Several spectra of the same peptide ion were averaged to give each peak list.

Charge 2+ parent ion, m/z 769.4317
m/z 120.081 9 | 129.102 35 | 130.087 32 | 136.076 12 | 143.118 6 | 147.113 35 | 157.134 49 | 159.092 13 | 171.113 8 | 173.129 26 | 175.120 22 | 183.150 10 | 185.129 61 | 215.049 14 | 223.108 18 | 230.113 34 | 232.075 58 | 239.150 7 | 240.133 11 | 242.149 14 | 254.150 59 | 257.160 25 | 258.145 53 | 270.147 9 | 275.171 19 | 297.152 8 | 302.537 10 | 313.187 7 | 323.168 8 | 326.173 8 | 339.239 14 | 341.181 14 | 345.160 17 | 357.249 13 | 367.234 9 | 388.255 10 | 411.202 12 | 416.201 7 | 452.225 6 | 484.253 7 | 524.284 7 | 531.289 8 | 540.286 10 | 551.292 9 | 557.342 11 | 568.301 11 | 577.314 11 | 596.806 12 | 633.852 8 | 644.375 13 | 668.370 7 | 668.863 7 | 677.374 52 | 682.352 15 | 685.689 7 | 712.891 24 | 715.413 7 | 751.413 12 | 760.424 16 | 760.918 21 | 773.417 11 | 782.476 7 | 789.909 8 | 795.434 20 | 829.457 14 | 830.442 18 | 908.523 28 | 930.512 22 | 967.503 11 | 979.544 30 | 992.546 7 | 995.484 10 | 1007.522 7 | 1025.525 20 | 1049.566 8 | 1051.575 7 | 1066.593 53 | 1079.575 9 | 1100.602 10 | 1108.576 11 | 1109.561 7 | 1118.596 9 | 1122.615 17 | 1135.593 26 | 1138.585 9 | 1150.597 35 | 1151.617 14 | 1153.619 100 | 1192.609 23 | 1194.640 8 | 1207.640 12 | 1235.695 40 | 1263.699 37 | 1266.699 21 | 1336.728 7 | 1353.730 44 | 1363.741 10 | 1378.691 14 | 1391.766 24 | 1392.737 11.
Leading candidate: LASLSSALLNSALQK with a sodium ion in place of a proton (+21.982 Da); the site is not settled, 99%
Protein: Bifunctional protein PutA (putA, P09546); Position in protein: 630-644
Assignments:
- 157.134: a2
- 185.129: b2
- 254.150: b3-H2O
- 297.152: y2
- 313.187: ALQ internal
- 367.234: b4-H2O
- 551.292: y5-NH3
- 568.301: y5
- 577.314: y11++
- 633.852: y12++
- 668.370: y13-H2O++
- 668.863: y13-NH3++
- 677.374: y13++
- 682.352: y6
- 712.891: y14++
- 760.424: precursor-H2O++
- 760.918: precursor-NH3++
- 795.434: y7
- 908.523: y8
- 979.544: y9
- 1049.566: y10-NH3
- 1066.593: y10
- 1135.593: y11-H2O
- 1153.619: y11
- 1266.699: y12
- 1336.728: y13-NH3
- 1353.730: y13

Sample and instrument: Sample species: Escherichia coli. The technique used to fragment the peptides was HCD.